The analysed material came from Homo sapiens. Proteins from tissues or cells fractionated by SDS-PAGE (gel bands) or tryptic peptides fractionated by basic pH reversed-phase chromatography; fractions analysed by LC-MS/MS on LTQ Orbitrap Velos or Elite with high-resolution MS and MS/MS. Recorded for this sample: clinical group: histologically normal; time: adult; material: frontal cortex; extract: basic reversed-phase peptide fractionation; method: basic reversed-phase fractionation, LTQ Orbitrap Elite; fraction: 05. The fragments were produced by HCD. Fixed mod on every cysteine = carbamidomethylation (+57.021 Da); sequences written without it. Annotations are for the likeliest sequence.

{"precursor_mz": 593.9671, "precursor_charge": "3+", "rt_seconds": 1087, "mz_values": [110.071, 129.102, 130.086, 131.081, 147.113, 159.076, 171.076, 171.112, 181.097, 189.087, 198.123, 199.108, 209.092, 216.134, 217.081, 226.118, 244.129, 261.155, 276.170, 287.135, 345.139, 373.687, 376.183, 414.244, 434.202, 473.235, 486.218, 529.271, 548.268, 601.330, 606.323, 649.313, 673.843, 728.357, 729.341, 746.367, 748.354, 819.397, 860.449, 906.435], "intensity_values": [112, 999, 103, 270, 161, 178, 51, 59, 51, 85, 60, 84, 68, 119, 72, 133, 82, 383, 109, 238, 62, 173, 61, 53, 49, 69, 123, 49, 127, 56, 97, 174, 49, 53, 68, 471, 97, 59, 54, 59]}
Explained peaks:
  147.11 y1 +K
  261.16 y2 +N
  131.08 y2^2+
  376.18 y3 +D
  548.27 y5 +TA
  649.31 y6 +T
  746.37 y7 +P
  373.69 y7^2+
  673.84 y13^2+
  159.08 b2 +SA
  287.14 b3 +Q
  434.20 b4 +F
  748.35 b7 +KGE
  819.40 b8 +A
  906.44 b9 +S
  129.10 y1-18
  130.09 y1-17
  244.13 y2-17
  728.36 y7-18
  729.34 y7-17
  171.11 internal-PT-28
  181.10 internal-PT-18
  198.12 internal-SK-18
  199.11 internal-PT
  216.13 internal-SK
  276.17 internal-FK
  345.14 internal-GEAS
  486.22 internal-PTTAD
ID: SAQFKGEASKPTTADNK - 0.99
Modified residues: none; Elemental formula: C75H122N22O28; Theoretical neutral mass: 1778.8799 Da; Precursor mass error: -0.2 ppm; Intensity explained: 83%; Source protein: Microtubule-associated protein 6 (MAP6, Q96JE9); Protein's organism: Homo sapiens; Measured neutral mass: 1778.879 Da; Order taken from the database: S1-A2, K5-E7, T13-A14